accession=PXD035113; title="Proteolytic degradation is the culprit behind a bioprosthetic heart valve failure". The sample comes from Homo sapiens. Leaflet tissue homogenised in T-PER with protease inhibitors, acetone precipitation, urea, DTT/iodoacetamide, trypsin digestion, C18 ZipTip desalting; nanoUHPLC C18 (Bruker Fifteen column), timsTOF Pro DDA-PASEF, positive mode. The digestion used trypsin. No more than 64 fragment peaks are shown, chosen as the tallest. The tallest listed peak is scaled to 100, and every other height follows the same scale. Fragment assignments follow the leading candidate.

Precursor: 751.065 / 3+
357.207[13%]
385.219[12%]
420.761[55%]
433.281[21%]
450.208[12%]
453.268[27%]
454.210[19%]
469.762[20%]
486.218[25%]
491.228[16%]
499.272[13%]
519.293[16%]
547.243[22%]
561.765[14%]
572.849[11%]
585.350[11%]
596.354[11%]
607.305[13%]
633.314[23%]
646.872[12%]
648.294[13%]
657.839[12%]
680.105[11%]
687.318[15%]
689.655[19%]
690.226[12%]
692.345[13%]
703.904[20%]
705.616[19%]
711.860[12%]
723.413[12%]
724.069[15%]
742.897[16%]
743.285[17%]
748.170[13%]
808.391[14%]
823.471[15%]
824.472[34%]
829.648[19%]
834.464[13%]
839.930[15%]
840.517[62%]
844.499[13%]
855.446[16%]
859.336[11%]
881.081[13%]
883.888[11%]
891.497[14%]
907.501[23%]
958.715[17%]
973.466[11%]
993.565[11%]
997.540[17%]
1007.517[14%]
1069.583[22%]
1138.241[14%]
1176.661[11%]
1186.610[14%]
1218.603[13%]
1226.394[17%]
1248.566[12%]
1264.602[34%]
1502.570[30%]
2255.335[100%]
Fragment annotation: no assignments
Peptide: no reliable match
Measured neutral mass: 2250.173 Da